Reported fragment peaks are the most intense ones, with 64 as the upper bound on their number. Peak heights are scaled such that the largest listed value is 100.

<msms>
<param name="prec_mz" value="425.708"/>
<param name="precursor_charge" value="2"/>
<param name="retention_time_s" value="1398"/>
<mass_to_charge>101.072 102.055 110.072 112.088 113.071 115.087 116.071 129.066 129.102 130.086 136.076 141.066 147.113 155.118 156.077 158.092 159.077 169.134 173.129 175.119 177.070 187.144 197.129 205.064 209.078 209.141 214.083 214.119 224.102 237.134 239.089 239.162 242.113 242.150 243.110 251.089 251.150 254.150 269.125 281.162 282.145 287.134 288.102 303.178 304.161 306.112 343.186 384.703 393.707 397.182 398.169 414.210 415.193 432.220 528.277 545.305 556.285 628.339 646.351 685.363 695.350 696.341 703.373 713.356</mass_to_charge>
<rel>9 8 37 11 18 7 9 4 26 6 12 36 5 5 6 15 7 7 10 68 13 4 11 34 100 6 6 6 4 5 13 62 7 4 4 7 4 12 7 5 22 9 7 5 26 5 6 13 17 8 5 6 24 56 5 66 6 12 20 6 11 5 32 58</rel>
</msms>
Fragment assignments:
  175.12 y1
  304.16 y2
  432.22 y3
  545.31 y4
  646.35 y5
  703.37 y6
  205.06 b2
  306.11 b3
  158.09 y1-NH3
  287.13 y2-NH3
  414.21 y3-H2O
  415.19 y3-NH3
  528.28 y4-NH3
  628.34 y5-H2O
  685.36 y6-H2O
  343.19 y6-H2O^2+
  141.07 b2-CH4SO
  242.11 b3-CH4SO
  288.10 b3-H2O
  177.07 a2
  393.71 prec-CH4SO^2+
  101.07 immonium Q
  102.06 immonium E
  112.09 immonium R-NH3
Best hit: M(+15.99)GTLQER
Certainty: 0.99
Formula: C33H59N11O13S | Monoisotopic mass: 849.4015 Da | Backbone bonds with an ion: 6 of 6 | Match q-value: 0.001 | Species: Arabidopsis thaliana | Termini: one end was not made by the enzyme | Residues whose order the peaks leave open: none

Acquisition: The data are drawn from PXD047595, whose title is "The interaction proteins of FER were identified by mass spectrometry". The sample was sourced from Arabidopsis thaliana. Sample details: genotype: FER-GFP transgenic; treatment: FER-GFP pull-down. The proteins had been digested by trypsin. Instrument used: Q Exactive Plus. Fragmentation used: HCD.